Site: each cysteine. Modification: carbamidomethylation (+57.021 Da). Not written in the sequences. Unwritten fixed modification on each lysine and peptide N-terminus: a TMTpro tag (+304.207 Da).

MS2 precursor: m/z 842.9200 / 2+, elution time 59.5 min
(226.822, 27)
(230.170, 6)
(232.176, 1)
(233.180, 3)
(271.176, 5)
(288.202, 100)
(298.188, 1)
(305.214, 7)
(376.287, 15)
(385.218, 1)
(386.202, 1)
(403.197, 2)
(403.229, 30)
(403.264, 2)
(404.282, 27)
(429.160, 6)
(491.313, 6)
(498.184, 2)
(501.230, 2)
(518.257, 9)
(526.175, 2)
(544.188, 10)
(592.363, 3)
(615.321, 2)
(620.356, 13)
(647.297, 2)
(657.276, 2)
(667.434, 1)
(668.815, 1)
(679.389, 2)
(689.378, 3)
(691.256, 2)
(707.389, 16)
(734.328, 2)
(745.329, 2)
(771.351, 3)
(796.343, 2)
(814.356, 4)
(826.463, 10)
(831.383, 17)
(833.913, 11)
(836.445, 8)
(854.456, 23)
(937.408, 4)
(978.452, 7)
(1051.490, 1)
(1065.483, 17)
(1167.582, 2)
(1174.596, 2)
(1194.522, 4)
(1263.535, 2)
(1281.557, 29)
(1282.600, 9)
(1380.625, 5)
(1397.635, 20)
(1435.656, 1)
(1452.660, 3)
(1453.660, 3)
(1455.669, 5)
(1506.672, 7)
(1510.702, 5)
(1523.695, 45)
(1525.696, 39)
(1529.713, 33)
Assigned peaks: 288.202 = y2 | 403.229 = y3 | 518.257 = y4 | 647.297 = y5 | 734.328 = y6 | 831.383 = y7 | 978.452 = y8 | 1065.483 = y9 | 1194.522 = y10 | 1281.557 = y11 | 404.282 = b1 | 491.313 = b2 | 620.356 = b3 | 707.389 = b4 | 854.456 = b5 | 1167.582 = b8 | 1282.600 = b9 | 1397.635 = b10 | 271.176 = y2-NH3 | 385.218 = y3-H2O | 386.202 = y3-NH3 | 501.230 = y4-NH3 | 814.356 = y7-NH3 | 1263.535 = y11-H2O | 689.378 = b4-H2O | 836.445 = b5-H2O | 376.287 = a1 | 592.363 = a3 | 679.389 = a4 | 826.463 = a5 | 833.913 = parent-H2O++ | 429.160 = internal PSED | 544.188 = internal PSEDD | 657.276 = internal PSEDDL | 305.214 = tag ion
Putative peptide: VSESFPSEDDLR
How sure: confident
PTMs: only the fixed ones
Molecular formula: C66[13C]7H114N16[15N]2O27
Calculated monoisotopic mass: 1683.8276 Da
Backbone bonds with an ion: 10 of 11
Taxon: Bdellovibrio bacteriovorus

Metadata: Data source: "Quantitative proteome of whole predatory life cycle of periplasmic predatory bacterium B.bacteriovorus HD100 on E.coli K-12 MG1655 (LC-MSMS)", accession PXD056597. The specimen is from Bdellovibrio bacteriovorus HD100. Conditions of this sample: strain: HD100 and K-12 MG1655; material: cell pellet; genotype: wild type; medium: Ca/HEPES buffer. Cleaved with trypsin. MS used: Orbitrap Fusion Lumos.